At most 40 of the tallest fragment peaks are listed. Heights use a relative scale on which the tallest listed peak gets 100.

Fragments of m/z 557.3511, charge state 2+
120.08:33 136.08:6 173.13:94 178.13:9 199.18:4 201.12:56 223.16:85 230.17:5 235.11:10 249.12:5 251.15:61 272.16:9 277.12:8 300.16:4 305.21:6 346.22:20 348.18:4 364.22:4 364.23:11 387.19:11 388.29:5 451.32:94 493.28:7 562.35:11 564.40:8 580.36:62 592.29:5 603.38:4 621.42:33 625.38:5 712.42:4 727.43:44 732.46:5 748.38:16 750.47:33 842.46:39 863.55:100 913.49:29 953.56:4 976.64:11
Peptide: HIIEGLK[+304.2071], confident, 99%
Chemical formula: C45[13C]7H89N11[15N]2O13; Monoisotopic mass: 1112.6878 Da; Precursor mass error: -0.2 ppm; Matched intensity: 50%; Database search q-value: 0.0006; Precursor neutral mass: 1112.688 Da; Order taken from the database: none
Explained peaks: a2 = 223.16 | b2 = 251.15 | int IEG = 300.16 | cleaved tag = 305.21 | b3-H2O = 346.22 | b3 = 364.23 | y1 = 451.32 | b4 = 493.28 | y2 = 564.40 | y3 = 621.42 | y4-H2O = 732.46 | y4 = 750.47 | y5 = 863.55 | y6 = 976.64

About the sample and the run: The sample originates from Mus musculus. Streptavidin bead enrichment of biotinylated proteins, on-bead trypsin digestion, TMTpro labelling, pooling, high-pH reversed-phase fractionation (6 or 12 fractions); nanoLC on Accucore C18 with FAIMS on Orbitrap Exploris 480 or Ascend, HCD MS2. Conditions of this sample: extract: streptavidin-enriched biotinylated proteins; fraction: fraction 4. Protein cleavage by trypsin. Which fragmentation method? HCD.